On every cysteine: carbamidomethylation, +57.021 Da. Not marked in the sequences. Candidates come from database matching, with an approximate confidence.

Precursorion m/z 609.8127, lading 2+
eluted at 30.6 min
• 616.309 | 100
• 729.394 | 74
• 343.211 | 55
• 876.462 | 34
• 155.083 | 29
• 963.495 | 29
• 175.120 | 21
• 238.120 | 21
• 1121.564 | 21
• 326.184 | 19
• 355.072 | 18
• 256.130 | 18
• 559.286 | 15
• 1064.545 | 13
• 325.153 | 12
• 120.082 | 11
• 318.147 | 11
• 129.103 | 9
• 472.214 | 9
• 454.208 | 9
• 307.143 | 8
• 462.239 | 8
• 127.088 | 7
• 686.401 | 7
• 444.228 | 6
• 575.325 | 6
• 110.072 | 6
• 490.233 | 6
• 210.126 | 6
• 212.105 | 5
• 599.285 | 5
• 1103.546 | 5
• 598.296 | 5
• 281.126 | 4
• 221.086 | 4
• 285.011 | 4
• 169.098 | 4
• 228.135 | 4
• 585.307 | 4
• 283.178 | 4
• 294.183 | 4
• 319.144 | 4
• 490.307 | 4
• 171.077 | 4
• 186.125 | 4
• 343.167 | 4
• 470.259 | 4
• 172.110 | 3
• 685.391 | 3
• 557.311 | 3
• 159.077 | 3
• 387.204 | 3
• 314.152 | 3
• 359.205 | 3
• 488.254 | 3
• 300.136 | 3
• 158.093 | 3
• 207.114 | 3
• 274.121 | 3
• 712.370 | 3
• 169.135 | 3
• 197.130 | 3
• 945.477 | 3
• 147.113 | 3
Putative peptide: PGTSFLGSEPAR
Reliability: 99%
Chemical formula: C53H83N15O18 | Calculated monoisotopic mass: 1217.6041 Da | Precursor mass error: +5.6 ppm | Share of listed intensity explained: 75% | Protein: Phytanoyl-CoA dioxygenase domain-containing protein 1 (PHYHD1, Q5SRE7) | Protein positions: 211-222 | Taxon: Homo sapiens | Order taken from the database: S8-E9, P10-A11
Peaks accounted for: 175.120: y1 +R | 343.211: y3 +PA | 559.286: y5 +SE | 616.309: y6 +G | 729.394: y7 +L | 876.462: y8 +F | 963.495: y9 +S | 1064.545: y10 +T | 1121.564: y11 +G | 155.083: b2 +PG | 256.130: b3 +T | 343.167: b4 +S | 490.233: b5 +F | 158.093: y1-NH3 | 326.184: y3-NH3 | 598.296: y6-H2O | 599.285: y6-NH3 | 712.370: y7-NH3 | 945.477: y9-H2O | 1103.546: y11-H2O | 238.120: b3-H2O | 325.153: b4-H2O | 585.307: b6-H2O | 127.088: a2 | 228.135: a3 | 462.239: a5 | 159.077: internal GT | 169.098: internal PA | 120.082: immonium F

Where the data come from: The sample was taken from Homo sapiens. Fragmentation was carried out by HCD.